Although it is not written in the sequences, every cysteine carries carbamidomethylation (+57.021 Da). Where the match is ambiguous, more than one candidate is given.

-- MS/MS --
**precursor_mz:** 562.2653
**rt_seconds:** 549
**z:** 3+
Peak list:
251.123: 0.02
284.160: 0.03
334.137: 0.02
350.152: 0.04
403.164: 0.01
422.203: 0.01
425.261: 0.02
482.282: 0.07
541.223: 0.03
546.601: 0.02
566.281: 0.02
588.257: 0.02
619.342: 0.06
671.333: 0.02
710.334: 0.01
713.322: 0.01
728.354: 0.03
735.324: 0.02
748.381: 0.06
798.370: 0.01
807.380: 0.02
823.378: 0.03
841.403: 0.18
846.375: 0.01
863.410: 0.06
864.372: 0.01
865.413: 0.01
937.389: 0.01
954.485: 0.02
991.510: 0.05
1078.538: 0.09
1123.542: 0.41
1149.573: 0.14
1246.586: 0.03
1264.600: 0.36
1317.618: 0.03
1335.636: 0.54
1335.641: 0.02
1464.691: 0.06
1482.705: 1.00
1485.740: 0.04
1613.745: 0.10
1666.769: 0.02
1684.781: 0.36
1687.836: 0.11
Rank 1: AMFADASKDEHGHLR (0.99)
Modified residues: none
Chemical formula: C71H109N23O23S
Calculated mass: 1683.7787 Da
Mass error: -2.8 ppm
Explained intensity: 61%
Backbone bonds with an ion: 12 of 14
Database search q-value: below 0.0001
Source protein: Inosine-5'-monophosphate dehydrogenase (guaB, B2UQ38)
Protein positions: 205-219
Observed mass: 1683.774 Da
Residues whose order the peaks leave open: H13-R15
Ions assigned:
334.137 → int(FAD)
350.152 → b3
425.261 → y3
482.282 → y4
566.281 → y10-H2O++
619.342 → y5
748.381 → y6
798.370 → y14-H2O++
807.380 → y14++
863.410 → y7
991.510 → y8
1078.538 → y9
1149.573 → y10
1246.586 → y11-H2O
1264.600 → y11
1317.618 → y12-H2O
1335.641 → y12
1464.691 → y13-H2O
1482.705 → y13
1613.745 → y14
1684.781 → precursor

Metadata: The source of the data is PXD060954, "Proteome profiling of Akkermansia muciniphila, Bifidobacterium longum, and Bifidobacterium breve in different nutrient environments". Species of origin: Akkermansia muciniphila ATCC BAA-835. Conditions of this sample: strain: ATCC BAA-835; treatment: monoculture; medium: BHI base medium; material: cell pellet; time: 24 h. Protein digestion was performed with trypsin. Tandem mass spectra were obtained on timsTOF Pro.